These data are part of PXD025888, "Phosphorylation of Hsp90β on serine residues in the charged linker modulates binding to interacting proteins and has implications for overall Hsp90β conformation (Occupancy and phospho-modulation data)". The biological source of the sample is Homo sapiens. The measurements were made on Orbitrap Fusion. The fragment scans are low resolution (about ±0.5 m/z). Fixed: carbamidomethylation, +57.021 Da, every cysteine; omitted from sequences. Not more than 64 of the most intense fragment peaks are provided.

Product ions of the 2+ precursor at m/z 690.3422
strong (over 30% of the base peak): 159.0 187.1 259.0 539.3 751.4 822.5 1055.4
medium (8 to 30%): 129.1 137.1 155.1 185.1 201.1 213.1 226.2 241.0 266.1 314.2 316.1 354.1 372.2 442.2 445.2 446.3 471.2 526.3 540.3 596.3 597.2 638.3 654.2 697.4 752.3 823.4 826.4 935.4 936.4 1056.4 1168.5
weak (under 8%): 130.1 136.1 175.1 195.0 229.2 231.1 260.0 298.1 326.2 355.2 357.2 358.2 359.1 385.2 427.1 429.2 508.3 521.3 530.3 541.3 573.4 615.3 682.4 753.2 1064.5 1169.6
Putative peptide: SVEEIAPDPSEAK[Label:13C(6)15N(2)]
Reliability: confident, 99%
Matched intensity: 52%
Bonds covered: 10 of 12
What each peak is: y5 (539.3), y7 (751.4), a2 (159.0), y8 (822.5), b2 (187.1), b4 (445.2), y7 isotope (752.3), y1-18 (137.1), b3 (316.1), y11^2+ (597.2), y9 (935.4), y2 (226.2), y6 (654.2), y1 (155.1), y9 isotope (936.4), b4 isotope (446.3), y4 (442.2), y10 (1064.5), y5-18 (521.3), b4-18 (427.1), a5 (530.3), b3-18 (298.1)